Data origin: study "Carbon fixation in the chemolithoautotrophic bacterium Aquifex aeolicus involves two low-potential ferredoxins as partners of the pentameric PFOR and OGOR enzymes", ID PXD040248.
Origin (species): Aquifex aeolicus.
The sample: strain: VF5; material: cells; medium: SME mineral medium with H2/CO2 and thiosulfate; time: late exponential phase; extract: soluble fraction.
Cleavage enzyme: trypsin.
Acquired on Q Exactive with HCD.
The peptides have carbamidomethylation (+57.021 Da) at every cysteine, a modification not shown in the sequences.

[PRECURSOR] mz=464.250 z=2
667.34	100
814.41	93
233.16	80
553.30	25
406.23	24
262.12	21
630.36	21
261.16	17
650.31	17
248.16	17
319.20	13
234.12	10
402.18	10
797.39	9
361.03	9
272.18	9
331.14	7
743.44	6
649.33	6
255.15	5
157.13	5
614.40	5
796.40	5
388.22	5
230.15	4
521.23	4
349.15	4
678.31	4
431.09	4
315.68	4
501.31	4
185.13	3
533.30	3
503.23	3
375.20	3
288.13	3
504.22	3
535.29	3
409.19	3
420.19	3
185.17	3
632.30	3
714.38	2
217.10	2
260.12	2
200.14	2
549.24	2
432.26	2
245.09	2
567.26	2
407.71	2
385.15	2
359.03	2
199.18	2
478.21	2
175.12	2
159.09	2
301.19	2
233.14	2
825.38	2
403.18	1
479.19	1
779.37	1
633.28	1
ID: IFNFSATK
Estimated confidence: very high
Modified residues: none
Elemental formula: C44H66N10O12
Monoisotopic mass: 926.4862 Da
Matched intensity: 77%
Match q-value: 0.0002
From protein: Ferredoxin oxidoreductase gamma subunit (forG1, O67256)
Position in protein: 129-136
Species: Aquifex aeolicus
Peak labels:
667.34	100 y6+
814.41	93 y7+
233.16	80 a2+
553.30	25 y5+
406.23	24 y4+
262.12	21 int(FN)
630.36	21 ?
261.16	17 b2+
650.31	17 y6-NH3+
248.16	17 y2+
319.20	13 y3+
234.12	10 int(FN-CO)
402.18	10 ?
797.39	9 y7-NH3+
361.03	9 ?
272.18	9 ?
331.14	7 int(NFS-H2O)
743.44	6 ?
649.33	6 y6-H2O+
255.15	5 ?
157.13	5 ?
614.40	5 ?
796.40	5 y7-H2O+
388.22	5 y4-H2O+
230.15	4 y2-H2O+
521.23	4 ?
349.15	4 int(NFS)
678.31	4 ?
431.09	4 ?
315.68	4 ?
501.31	4 ?
185.13	3 ?
533.30	3 ?
503.23	3 ?
375.20	3 b3+
288.13	3 ?
504.22	3 ?
535.29	3 y5-H2O+
409.19	3 int(FNF)
420.19	3 int(NFSA)
185.17	3 ?
632.30	3 ?
714.38	2 ?
217.10	2 ?
260.12	2 int(SAT)
200.14	2 ?
549.24	2 ?
432.26	2 ?
245.09	2 ?
567.26	2 ?
407.71	2 y7++
385.15	2 ?
359.03	2 ?
199.18	2 ?
478.21	2 ?
175.12	2 ?
159.09	2 ?
301.19	2 y3-H2O+
233.14	2 ?
825.38	2 ?
403.18	1 ?
479.19	1 ?
779.37	1 ?
633.28	1 ?